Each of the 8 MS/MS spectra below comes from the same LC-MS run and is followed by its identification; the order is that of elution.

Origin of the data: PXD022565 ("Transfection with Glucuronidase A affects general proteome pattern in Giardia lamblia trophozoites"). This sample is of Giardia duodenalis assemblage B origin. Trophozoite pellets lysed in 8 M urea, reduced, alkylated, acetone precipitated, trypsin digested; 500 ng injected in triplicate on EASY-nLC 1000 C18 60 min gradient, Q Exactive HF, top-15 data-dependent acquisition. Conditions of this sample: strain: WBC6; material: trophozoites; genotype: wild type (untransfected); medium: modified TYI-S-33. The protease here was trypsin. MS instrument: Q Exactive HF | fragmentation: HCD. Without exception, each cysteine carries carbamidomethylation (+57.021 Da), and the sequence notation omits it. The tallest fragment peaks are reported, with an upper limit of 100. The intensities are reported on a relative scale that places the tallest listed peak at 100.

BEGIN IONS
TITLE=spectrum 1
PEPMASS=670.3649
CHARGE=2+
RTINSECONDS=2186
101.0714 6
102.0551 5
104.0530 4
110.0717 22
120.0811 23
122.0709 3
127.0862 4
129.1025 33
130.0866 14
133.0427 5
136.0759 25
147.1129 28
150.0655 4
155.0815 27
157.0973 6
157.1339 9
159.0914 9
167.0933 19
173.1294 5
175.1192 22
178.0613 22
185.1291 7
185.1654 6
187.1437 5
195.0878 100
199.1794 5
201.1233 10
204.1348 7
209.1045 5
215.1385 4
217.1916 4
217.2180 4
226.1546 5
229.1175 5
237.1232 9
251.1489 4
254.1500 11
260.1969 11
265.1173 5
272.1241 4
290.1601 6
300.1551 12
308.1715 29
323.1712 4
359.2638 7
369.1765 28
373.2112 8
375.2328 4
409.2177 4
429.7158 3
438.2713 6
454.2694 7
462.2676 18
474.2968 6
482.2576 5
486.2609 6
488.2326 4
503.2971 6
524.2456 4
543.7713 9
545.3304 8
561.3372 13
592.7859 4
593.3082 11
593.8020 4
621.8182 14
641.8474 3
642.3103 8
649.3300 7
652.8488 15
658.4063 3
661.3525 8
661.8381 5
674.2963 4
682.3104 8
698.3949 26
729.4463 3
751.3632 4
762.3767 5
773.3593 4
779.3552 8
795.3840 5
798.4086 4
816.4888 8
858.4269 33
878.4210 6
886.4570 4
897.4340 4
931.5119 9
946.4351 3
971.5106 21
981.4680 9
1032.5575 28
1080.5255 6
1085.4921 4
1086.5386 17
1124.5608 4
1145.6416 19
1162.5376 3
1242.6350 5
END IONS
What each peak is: y1 +K (147.1129), y2 +L (260.1969), y3 +V (359.2638), y4 +D (474.2968), y5 +A (545.3304), y6 +I (658.4063), y7 +A (729.4463), y8 +S (816.4888), y9 +D (931.5119), y10 +T (1032.5575), y11 +L (1145.6416), y12^2 +H (641.8474), b2 +GH (195.0878), b3 +L (308.1715), b4 +T (409.2177), b5 +D (524.2456), b7 +SA (682.3104), b8 +I (795.3840), b10 +AD (981.4680), b11 +V (1080.5255), y1-18 (129.1025), y1-17 (130.0866), b3-18 (290.1601), a2 (167.0933), prec-18^2 (661.3525), prec-17^2 (661.8381), IAD internal (300.1551), imm(H) (110.0717)
What it could be:
1) GHLTDSAIADVLK	secure
Source protein: L-serine dehydratase (QR46_0054, A0A132P0Q6)
Precursor neutral mass: 1338.715 Da

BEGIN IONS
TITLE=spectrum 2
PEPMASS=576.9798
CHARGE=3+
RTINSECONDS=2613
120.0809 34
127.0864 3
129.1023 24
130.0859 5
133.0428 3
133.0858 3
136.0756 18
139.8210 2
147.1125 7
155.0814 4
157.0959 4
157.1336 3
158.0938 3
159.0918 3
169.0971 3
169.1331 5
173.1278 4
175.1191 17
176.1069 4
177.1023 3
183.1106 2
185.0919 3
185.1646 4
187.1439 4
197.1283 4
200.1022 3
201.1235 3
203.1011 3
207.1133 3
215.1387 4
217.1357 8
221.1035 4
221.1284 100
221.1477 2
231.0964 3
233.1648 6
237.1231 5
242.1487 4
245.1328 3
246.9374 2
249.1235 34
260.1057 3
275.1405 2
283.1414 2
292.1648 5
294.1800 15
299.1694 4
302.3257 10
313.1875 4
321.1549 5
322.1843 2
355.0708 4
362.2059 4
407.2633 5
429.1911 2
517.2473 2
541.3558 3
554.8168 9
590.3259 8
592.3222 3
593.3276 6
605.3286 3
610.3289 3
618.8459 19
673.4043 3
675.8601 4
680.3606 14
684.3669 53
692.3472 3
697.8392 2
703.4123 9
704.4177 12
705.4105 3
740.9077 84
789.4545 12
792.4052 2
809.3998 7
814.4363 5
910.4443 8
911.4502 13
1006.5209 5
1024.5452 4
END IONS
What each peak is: y1 +R (175.1191), y6 (789.4545), y8^2 +YR (554.8168), y9^2 +Q (618.8459), y10^2 +M (684.3669), y11^2 +L (740.9077), y12^2 +F (814.4363), b2 +TF (249.1235), b3 +L (362.2059), y1-17 (158.0938), y2-17 (321.1549), y9-17^2 (610.3289), a2 (221.1284), LM-28 internal (217.1357), QL internal (242.1487), LM internal (245.1328), MQ internal (260.1057), imm(F) (120.0809), imm(Y) (136.0756)
What it could be:
1) TFLMQYRPQLIYR	secure
Precursor neutral mass: 1727.918 Da

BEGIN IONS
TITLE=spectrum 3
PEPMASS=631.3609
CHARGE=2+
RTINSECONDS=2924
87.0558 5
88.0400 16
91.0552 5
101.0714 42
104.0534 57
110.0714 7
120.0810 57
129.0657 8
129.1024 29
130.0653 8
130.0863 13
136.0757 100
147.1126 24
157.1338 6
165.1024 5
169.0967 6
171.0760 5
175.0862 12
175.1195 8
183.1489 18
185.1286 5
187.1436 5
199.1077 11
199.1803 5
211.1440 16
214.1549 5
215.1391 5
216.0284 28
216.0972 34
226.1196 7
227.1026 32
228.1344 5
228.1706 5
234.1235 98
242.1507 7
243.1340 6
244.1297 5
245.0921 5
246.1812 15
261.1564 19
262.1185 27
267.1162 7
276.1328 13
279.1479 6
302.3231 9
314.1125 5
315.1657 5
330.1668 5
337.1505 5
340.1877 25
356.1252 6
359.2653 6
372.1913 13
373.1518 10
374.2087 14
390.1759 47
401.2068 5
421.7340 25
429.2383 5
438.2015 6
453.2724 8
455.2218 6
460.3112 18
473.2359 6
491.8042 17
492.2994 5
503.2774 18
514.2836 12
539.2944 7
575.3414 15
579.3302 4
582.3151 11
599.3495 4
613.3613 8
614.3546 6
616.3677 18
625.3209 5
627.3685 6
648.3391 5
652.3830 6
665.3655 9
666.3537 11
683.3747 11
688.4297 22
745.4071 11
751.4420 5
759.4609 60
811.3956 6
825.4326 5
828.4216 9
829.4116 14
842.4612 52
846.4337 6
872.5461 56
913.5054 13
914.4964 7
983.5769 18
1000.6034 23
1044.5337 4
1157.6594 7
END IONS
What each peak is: y1 +K (147.1126), y2 +V (246.1812), y3 +L (359.2653), y4 +T (460.3112), y5 +D (575.3414), y6 +L (688.4297), y7 +A (759.4609), y8 +L (872.5461), y9 +Q (1000.6034), b2 +NF (262.1185), b3 +Q (390.1759), y1-18 (129.1024), y1-17 (130.0863), y2-18 (228.1706), y9-17 (983.5769), y9-18^2 (491.8042), b2-17 (245.0921), b3-17 (373.1518), a1 (87.0558), a2 (234.1235), LDT internal (330.1668), imm(D) (88.0400), imm(Q) (101.0714), imm(F) (120.0810)
What it could be:
1) NFQLALDTLVK	secure
Source protein: Methionine aminopeptidase 2 (QR46_0158, A0A132P0H6)
Precursor neutral mass: 1260.707 Da
Looks chimeric with: TNVGTPLYMAPELLENK, charge 3, m/z 630.66; its peaks: b2 (216.0972), y2 (261.1564), b3 (315.1657), b5 (473.2359), y5 (616.3677), b7 (683.3747), y6 (745.4071), y7 (842.4612), b8 (846.4337), y9 (1044.5337)

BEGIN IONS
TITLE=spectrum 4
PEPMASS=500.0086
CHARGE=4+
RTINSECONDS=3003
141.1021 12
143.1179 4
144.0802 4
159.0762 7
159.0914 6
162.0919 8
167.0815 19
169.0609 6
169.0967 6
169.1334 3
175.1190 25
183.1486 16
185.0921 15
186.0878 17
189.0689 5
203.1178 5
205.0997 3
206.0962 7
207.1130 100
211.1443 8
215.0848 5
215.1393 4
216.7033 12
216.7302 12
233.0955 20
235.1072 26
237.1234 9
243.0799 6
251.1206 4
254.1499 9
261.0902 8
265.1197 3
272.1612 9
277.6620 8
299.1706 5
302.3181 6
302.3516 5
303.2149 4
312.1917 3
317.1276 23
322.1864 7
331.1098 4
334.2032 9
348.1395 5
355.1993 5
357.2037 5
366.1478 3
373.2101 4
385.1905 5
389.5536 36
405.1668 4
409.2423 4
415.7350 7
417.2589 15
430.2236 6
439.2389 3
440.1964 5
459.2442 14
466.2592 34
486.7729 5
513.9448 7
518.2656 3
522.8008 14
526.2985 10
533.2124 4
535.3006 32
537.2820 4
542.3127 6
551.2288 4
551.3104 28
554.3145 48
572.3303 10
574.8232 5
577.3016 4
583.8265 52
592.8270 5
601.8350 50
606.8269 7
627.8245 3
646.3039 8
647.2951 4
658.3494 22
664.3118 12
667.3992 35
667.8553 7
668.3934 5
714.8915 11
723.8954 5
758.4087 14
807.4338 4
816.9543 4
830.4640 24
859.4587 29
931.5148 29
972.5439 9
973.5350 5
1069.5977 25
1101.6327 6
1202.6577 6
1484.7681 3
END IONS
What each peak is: y1 +R (175.1190), y2 +K (303.2149), y3 +N (417.2589), y4 +H (554.3145), y4^2 (277.6620), y5 +I (667.3992), y5^2 (334.2032), y6 +Y (830.4640), y6^2 (415.7350), y7 +T (931.5148), y7^2 (466.2592), y8^2 +L (522.8008), y9^2 +G (551.3104), y10 +T (1202.6577), y10^2 (601.8350), y12^2 +LM (723.8954), b2 +SF (235.1072), b3 +M (366.1478), b5 +GQ (551.2288), b6 +L (664.3118), y9-18^2 (542.3127), y10-18^2 (592.8270), y11-18^2 (658.3494), y12-18^2 (714.8915), y14-18^2 (807.4338), b3-18 (348.1395), b5-18 (533.2124), b6-18 (646.3039), a2 (207.1130), TG internal (159.0762), GQ internal (186.0878), MG internal (189.0689), MT-28 internal (205.0997), MT-18 internal (215.0848), LT internal (215.1393), MT internal (233.0955), TY-28 internal (237.1234), TGL-18 internal (254.1499), TY internal (265.1197), TGL internal (272.1612), GQL internal (299.1706), MGQ internal (317.1276), TGLT internal (373.2101)
What it could be:
1) SFMGQLMTGLTYIHNKR	secure
Source protein: cyclin-dependent kinase (QR46_1334, A0A132NX73)
Precursor neutral mass: 1996.005 Da
Looks chimeric with: EMAPPLTWIHFR, charge 3, m/z 499.93; its peaks: b2 (261.0902), y2 (322.1864), y3 (459.2442), y4 (572.3303), y5 (758.4087), y6 (859.4587), y7 (972.5439), y8 (1069.5977)

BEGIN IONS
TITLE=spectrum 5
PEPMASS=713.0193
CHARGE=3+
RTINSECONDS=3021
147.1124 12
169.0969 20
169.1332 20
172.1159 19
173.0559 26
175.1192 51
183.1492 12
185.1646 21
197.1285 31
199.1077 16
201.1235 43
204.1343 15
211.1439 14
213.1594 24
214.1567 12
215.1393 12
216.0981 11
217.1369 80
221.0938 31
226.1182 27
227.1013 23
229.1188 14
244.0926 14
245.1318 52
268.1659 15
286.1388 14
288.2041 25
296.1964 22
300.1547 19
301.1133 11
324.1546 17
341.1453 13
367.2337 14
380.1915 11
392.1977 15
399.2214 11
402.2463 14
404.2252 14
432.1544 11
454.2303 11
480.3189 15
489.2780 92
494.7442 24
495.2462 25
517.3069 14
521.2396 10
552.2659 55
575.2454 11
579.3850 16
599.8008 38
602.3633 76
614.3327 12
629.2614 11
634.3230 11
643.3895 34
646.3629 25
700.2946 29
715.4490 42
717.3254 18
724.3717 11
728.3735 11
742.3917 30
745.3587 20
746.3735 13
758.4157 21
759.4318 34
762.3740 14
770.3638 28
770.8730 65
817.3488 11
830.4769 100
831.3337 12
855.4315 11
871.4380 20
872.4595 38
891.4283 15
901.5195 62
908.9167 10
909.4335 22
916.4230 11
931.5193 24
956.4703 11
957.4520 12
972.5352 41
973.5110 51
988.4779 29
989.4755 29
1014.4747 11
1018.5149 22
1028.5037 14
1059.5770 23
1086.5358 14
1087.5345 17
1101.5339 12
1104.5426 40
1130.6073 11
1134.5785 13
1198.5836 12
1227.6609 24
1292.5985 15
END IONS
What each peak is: y1 +R (175.1192), y2 +L (288.2041), y6 (643.3895), y7 +D (758.4157), y8 +N (872.4595), y9 +T (973.5110), y10 +M (1104.5426), b2 +MI (245.1318), y8-17 (855.4315), y10-18 (1086.5358), b9-18 (916.4230), a2 (217.1369), y10-18 iso1 (1087.5345)
What it could be:
1) MILDSMGSVVMTNDGNAILR	probable
Source protein: T-complex protein 1 subunit gamma (QR46_1498, A0A132NWL2)
Precursor neutral mass: 2136.036 Da

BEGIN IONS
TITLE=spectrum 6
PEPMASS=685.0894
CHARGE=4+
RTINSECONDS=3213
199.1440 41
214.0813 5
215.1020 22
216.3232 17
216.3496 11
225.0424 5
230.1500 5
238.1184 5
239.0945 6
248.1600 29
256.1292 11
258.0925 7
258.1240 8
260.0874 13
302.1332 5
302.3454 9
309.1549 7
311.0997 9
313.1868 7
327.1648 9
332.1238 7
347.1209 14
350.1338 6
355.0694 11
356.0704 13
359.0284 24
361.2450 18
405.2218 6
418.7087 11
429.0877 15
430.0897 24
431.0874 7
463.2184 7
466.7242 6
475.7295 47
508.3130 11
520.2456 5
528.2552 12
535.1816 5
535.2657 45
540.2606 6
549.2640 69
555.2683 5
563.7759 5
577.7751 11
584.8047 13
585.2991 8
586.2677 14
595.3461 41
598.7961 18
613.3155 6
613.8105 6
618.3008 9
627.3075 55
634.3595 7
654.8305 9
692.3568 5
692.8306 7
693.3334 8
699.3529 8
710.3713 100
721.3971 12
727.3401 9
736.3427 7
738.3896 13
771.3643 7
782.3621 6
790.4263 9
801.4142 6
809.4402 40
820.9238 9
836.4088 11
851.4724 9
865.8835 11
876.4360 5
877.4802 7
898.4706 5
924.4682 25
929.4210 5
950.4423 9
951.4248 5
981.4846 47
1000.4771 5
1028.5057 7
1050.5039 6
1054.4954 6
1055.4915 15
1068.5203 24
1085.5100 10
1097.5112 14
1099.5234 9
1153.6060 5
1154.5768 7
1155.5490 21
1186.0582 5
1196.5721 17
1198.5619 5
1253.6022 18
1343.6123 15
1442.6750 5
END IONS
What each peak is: y2 +TK (248.1600), y3 +L (361.2450), y4 +F (508.3130), y5 +S (595.3461), y6 +D (710.3713), y7 +V (809.4402), y7^2 (405.2218), y8 +D (924.4682), y9 +G (981.4846), y10 +S (1068.5203), y11 +S (1155.5490), y13 +GM (1343.6123), y14 +V (1442.6750), y22^2 (1186.0582), b2 +VV (199.1440), y2-18 (230.1500), y6-18 (692.3568), y10-18 (1050.5039), PAS-18 internal (238.1184), PAS internal (256.1292), SGD internal (260.0874), VDS internal (302.1332), PASA internal (327.1648), DSF-18 internal (332.1238), SSGD internal (347.1209), DSF internal (350.1338), DSFL internal (463.2184), PASACV internal (586.2677)
What it could be:
1) VVPASACVIHNFVGMSSGDVDSFLTK	secure
Precursor neutral mass: 2736.328 Da

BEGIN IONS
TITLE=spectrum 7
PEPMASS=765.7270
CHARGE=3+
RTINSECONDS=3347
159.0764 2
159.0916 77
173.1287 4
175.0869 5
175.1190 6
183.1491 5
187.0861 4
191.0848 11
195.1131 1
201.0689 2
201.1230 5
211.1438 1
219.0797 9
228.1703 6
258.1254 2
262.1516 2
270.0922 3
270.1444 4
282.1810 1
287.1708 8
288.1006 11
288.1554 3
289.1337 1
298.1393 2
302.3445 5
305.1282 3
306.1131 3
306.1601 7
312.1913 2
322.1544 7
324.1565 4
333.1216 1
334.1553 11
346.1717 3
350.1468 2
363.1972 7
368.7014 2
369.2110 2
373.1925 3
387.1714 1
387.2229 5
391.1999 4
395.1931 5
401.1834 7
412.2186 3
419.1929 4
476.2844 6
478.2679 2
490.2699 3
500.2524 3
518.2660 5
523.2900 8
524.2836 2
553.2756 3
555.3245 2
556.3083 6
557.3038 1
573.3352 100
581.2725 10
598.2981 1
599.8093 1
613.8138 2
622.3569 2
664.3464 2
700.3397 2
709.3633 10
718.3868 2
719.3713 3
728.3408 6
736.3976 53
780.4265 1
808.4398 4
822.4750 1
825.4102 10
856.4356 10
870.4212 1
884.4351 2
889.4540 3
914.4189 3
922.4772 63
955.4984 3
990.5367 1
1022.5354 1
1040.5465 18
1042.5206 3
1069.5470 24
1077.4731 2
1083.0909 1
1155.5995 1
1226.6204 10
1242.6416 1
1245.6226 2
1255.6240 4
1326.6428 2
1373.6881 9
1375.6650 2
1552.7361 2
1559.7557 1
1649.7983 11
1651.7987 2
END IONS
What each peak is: y1 +R (175.1190), y2 +S (262.1516), y3 +T (363.1972), y4 +I (476.2844), y5 +P (573.3352), y5^2 (287.1708), y6 +Y (736.3976), y6^2 (368.7014), y7 +W (922.4772), y8 +F (1069.5470), y9 +W (1255.6240), y10 +A (1326.6428), y12 +PE (1552.7361), y13 +P (1649.7983), y13^2 (825.4102), y14^2 +K (889.4540), b2 +MS (219.0797), b3 +S (306.1131), b4 +I (419.1929), b5 +V (518.2660), b10 (1040.5465), b11 +W (1226.6204), b11^2 (613.8138), b12 +F (1373.6881), b13 +W (1559.7557), y3-17 (346.1717), y5-18 (555.3245), y5-17 (556.3083), y6-18 (718.3868), y6-17 (719.3713), b2-18 (201.0689), b3-18 (288.1006), b4-18 (401.1834), b5-18 (500.2524), b8-17^2 (412.2186), b10-18 (1022.5354), a2 (191.0848), a4 (391.1999), a5 (490.2699), SI-28 internal (173.1287), PI-28 internal (183.1491), PP internal (195.1131), SI internal (201.1230), PI internal (211.1438), VK internal (228.1703), AW internal (258.1254), SSI-18 internal (270.1444), SSI internal (288.1554), PEA internal (298.1393), WF-28 internal (306.1601), PIT internal (312.1913), WY-28 internal (322.1544), PPE internal (324.1565), WF internal (334.1553), WY internal (350.1468), SSIV internal (387.2229), PPEA internal (395.1931), PPEAW internal (581.2725), PPEAWF internal (728.3408), imm(W) (159.0916)
What it could be:
1) MSSIVKPPEAWFWYPITSR	secure
Precursor neutral mass: 2294.159 Da

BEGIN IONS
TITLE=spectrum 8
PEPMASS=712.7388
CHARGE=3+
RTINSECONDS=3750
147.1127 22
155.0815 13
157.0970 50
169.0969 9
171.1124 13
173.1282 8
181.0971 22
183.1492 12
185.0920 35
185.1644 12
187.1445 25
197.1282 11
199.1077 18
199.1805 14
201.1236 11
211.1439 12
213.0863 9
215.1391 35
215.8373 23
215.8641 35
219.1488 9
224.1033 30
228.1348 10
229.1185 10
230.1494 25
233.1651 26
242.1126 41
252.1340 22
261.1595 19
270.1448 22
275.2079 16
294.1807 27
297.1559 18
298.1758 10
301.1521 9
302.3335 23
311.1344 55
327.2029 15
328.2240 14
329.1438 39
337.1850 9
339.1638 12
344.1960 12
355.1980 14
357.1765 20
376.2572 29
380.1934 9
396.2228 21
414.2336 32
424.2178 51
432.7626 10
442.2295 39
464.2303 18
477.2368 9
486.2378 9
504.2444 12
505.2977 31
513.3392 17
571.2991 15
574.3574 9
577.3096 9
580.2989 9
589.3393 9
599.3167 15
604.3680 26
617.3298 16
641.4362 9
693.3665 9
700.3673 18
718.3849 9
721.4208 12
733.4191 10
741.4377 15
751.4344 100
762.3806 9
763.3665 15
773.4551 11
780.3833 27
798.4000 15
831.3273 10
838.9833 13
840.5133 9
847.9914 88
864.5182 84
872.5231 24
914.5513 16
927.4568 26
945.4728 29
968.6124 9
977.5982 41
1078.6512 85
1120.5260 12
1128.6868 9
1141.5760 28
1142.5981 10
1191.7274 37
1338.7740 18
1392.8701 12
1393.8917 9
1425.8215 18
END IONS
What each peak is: y1 +K (147.1127), y2 +K (275.2079), y3 +T (376.2572), y4 +E (505.2977), y5 +V (604.3680), y6 +F (751.4344), y7 +I (864.5182), y7^2 (432.7626), y8 +L (977.5982), y9 +T (1078.6512), y10 +L (1191.7274), y12 +SF (1425.8215), y15^2 +PTA (847.9914), b2 +SP (185.0920), b3 +G (242.1126), b4 +S (329.1438), b5 +I (442.2295), b9 (798.4000), b10 +F (945.4728), y6-18 (733.4191), y15-18^2 (838.9833), b3-18 (224.1033), b4-18 (311.1344), b5-18 (424.2178), b9-18 (780.3833), b10-18 (927.4568), b12-18 (1141.5760), a2 (157.0970), a4 (301.1521), a5 (414.2336), PG internal (155.0815), PT-28 internal (171.1124), SI-28 internal (173.1282), PT-18 internal (181.0971), IP-28 internal (183.1492), LT-28 internal (187.1445), LT-18 internal (197.1282), PT internal (199.1077), SI internal (201.1236), IP internal (211.1439), LT internal (215.1391), VE internal (229.1185), TK internal (230.1494), FL-28 internal (233.1651), PTA-18 internal (252.1340), FL internal (261.1595), PTA internal (270.1448), SIP internal (298.1758), LTL internal (328.2240), PGSI internal (355.1980), PTAS internal (357.1765), FVET internal (477.2368), PTASF internal (504.2444), PTASFL internal (617.3298)
What it could be:
1) SPGSIPTASFLTLIFVETKK	probable
Source protein: RNA helicase (QR46_4624, A0A132NN31)
Precursor neutral mass: 2135.195 Da